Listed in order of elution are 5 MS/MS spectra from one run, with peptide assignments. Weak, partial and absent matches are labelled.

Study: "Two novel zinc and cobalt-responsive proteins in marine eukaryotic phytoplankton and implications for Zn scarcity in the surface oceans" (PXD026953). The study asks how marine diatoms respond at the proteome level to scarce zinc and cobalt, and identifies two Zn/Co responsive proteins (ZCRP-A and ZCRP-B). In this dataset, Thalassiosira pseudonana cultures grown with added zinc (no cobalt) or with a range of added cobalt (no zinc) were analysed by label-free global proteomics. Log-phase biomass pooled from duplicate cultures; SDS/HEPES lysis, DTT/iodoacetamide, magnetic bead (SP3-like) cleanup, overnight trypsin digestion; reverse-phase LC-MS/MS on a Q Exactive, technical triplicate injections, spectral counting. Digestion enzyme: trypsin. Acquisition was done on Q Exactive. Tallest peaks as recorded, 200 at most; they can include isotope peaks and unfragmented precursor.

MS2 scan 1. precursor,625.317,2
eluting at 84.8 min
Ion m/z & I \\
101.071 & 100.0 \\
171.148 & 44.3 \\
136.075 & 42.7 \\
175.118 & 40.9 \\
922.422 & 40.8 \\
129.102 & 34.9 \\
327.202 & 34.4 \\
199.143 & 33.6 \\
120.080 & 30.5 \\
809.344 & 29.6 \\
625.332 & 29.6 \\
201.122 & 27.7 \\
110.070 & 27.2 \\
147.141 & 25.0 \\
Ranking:
#1 VVQLATEMSDR via the M+1 peak [fairly high, 90%]
From protein: Mitofilin (THAPSDRAFT_11175, B8LD99)
Peak annotations: y1 at 175.118, y7 at 809.344, y8 at 922.422, b2 at 199.143, b3 at 327.202, a2 at 171.148, imm. Q at 101.071

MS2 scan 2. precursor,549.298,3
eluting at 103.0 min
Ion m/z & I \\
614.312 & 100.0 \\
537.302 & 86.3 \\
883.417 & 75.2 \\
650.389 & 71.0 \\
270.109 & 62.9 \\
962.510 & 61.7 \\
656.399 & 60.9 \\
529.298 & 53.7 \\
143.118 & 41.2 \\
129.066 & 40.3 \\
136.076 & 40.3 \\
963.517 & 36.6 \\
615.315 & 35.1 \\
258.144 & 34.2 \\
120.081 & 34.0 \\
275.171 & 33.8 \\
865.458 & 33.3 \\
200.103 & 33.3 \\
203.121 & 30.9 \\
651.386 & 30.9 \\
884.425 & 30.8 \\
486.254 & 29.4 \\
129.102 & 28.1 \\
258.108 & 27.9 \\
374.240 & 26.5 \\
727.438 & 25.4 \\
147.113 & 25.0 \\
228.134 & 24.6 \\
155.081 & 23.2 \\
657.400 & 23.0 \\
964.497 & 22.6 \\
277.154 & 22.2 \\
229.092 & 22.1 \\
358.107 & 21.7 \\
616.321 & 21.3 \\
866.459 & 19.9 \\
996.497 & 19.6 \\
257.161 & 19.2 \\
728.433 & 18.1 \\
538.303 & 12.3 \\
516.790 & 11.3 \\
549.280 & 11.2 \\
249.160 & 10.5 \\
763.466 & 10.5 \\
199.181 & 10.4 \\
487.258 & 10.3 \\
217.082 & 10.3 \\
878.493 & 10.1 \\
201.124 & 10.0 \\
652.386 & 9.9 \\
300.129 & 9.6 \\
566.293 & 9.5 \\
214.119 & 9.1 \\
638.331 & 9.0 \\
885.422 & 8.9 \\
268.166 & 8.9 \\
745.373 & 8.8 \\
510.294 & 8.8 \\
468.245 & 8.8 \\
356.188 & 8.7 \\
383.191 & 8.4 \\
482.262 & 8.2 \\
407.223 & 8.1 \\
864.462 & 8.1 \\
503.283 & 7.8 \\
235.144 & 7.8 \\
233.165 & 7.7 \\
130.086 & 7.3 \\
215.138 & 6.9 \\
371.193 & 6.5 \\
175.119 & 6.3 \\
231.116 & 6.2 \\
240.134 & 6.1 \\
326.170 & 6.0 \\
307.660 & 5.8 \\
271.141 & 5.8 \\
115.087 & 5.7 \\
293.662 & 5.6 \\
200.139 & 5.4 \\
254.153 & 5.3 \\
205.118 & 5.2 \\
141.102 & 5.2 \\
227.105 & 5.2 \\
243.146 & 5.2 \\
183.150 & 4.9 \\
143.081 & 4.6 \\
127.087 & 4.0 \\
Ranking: no peptide assigned

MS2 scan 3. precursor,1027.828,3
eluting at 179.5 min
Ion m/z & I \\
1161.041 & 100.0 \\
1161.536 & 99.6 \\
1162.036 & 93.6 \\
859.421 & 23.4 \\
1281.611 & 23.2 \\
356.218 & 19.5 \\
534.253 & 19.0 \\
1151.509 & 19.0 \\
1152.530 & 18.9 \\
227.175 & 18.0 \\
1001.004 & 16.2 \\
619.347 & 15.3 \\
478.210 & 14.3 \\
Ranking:
#1 LLEYGAIPLTFSDESGHVYEPNGIDESK via the M+1 peak [fairly high, 90%]
From protein: Glutamate dehydrogenase (GDH_2, B8C1E2)
Peak annotations: y4 at 478.210, y8 at 859.421, y10 at 1151.509, y21(2+) at 1161.041, y24(2+) at 1281.611, b2 at 227.175, b3 at 356.218, y21-17(2+) at 1152.530, y21(2+) 13C at 1161.536, y21(2+) 13C2 at 1162.036

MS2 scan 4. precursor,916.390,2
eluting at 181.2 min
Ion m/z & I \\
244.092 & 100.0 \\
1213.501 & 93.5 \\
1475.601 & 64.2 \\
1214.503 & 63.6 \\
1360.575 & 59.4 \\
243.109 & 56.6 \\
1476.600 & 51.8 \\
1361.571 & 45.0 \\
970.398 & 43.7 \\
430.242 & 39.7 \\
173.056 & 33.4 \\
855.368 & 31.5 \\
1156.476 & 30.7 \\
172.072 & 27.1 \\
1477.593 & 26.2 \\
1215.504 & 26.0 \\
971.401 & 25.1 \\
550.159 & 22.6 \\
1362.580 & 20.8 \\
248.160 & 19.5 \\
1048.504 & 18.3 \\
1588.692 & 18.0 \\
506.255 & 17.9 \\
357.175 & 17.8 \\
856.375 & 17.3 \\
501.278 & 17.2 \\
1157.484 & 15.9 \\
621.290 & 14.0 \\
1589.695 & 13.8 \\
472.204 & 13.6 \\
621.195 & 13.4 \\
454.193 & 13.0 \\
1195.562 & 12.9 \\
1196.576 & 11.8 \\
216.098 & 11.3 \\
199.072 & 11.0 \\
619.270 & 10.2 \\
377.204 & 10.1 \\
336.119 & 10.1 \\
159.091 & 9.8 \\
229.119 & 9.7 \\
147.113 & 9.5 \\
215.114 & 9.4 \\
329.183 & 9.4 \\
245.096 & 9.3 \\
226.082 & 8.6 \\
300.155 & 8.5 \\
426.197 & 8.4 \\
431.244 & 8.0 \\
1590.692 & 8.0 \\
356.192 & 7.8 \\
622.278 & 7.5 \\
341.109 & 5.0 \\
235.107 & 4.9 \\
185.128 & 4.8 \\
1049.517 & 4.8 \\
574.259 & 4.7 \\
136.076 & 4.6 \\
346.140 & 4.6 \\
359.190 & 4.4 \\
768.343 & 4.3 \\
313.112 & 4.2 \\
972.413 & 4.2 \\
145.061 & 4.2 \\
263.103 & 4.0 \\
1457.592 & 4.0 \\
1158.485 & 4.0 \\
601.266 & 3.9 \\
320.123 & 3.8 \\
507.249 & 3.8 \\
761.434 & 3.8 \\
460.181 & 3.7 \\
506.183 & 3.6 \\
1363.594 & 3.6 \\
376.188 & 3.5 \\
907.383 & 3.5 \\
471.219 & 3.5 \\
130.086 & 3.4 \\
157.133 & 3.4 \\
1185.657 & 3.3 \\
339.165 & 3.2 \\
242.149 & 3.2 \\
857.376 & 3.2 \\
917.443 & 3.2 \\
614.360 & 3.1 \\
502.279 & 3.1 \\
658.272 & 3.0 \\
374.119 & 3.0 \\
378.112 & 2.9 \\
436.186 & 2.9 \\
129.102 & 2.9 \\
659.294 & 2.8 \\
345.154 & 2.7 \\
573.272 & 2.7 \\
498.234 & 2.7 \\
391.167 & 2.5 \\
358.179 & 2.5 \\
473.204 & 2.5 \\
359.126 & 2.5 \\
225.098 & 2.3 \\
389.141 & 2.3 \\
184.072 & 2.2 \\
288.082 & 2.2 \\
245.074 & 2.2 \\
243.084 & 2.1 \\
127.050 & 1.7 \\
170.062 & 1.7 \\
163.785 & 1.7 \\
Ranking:
#1 N[+0.9840]GALDFGWDSFDEETK [fairly high, 95%]
Peak annotations: y1 at 147.113, y2 at 248.160, y3 at 377.204, y4 at 506.255, y6 at 768.343, y7 at 855.368, y8 at 970.398, y9 at 1156.476, y10 at 1213.501, y11 at 1360.575, y12 at 1475.601, y13 at 1588.692, b2 at 173.056, b3 at 244.092, b4 at 357.175, b5 at 472.204, b6 at 619.270, y1-18 at 129.102, y1-17 at 130.086, y3-18 at 359.190, y12-18 at 1457.592, b3-18 at 226.082, b4-18 at 339.165, b5-18 at 454.193, b6-18 at 601.266, b7-18 at 658.272, a2 at 145.061, a3 at 216.098, a4 at 329.183, p-18(2+) at 907.383, int. AL-28 at 157.133, int. AL at 185.128, int. LD at 229.119, int. SF at 235.107, int. GAL at 242.149, int. DF at 263.103, int. ALD at 300.155, int. DFG at 320.123, int. DEE at 374.119, int. LDF at 376.188, imm. W at 159.091, b3 13C at 245.096, b4 13C at 358.179, b5 13C at 473.204, y7 13C at 856.375, y7 13C2 at 857.376, y8 13C at 971.401, y8 13C2 at 972.413, y9 13C at 1157.484, y9 13C2 at 1158.485, y10 13C at 1214.503, y10 13C2 at 1215.504, y11 13C at 1361.571, y11 13C2 at 1362.580, y11 13C3 at 1363.594, y12 13C at 1476.600, y12 13C2 at 1477.593, y13 13C at 1589.695, y13 13C2 at 1590.692

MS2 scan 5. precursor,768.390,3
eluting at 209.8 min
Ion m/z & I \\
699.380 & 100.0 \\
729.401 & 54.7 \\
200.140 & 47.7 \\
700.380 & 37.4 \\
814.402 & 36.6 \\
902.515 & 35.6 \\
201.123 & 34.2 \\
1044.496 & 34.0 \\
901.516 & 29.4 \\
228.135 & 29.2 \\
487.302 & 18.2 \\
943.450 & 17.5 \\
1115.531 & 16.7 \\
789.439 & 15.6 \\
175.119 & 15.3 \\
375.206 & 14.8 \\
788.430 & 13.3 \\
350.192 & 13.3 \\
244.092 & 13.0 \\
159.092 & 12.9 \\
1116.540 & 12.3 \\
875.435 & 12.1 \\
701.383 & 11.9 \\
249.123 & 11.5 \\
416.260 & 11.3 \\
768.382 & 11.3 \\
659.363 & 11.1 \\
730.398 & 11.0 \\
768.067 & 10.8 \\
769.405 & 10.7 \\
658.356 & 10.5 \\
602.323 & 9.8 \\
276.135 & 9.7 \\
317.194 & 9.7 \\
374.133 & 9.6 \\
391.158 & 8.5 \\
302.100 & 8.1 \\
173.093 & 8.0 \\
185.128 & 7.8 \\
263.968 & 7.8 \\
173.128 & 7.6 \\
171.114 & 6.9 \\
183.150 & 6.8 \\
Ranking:
#1 NLFQLWNSALATEDPDAVAAR via the M+1 peak [high, 98%]
From protein: Calcium/calmodulin-dependent protein kinase II association-domain domain-containing protein (THAPSDRAFT_264181, B8CCH0)
Peak annotations: y1 at 175.119, y3 at 317.194, y4 at 416.260, y5 at 487.302, y6 at 602.323, y7 at 699.380, y7(2+) at 350.192, y8 at 814.402, y9 at 943.450, y10 at 1044.496, y11 at 1115.531, b2 at 228.135, b3 at 375.206, a2 at 200.140, int. AV at 171.114, int. AT at 173.093, int. AL at 185.128, int. FQ at 276.135, imm. W at 159.092, y7 13C at 700.380, y7 13C2 at 701.383, y11 13C at 1116.540